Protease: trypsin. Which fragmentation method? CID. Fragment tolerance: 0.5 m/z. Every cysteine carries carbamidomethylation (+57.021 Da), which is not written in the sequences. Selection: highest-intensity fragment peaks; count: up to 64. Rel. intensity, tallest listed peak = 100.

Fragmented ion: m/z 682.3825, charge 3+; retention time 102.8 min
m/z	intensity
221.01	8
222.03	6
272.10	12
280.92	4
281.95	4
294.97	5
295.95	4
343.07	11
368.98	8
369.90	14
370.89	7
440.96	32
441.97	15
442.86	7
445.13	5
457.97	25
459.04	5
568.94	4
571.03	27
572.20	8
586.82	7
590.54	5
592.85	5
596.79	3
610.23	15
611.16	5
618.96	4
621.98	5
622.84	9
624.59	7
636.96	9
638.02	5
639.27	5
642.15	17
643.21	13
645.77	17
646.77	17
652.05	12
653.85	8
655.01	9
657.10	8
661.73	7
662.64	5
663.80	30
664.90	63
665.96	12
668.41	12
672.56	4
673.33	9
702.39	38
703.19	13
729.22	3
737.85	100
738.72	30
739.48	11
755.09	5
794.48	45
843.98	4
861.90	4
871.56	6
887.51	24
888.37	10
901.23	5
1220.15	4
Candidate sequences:
#1 LPIITFEEYIAIALDAPR	90%
Theoretical neutral mass: 2044.1245 Da | Intensity explained: 46% | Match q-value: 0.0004 | Neutral mass: 2044.126 Da | Order not fixed by the main ion series: L1-I10, P17-R18
Annotation:
ion	m/z
y2	272.10
y3	343.07
y4-NH3	440.96
y4	457.97
y4 isotope	459.04
y5	571.03
y5 isotope	572.20
b10++	610.23
b11-H2O++	636.96
y6	642.15
b11++	645.77
b12++	702.39
b13++	737.85
y7	755.09
b14++	794.48
b16++	887.51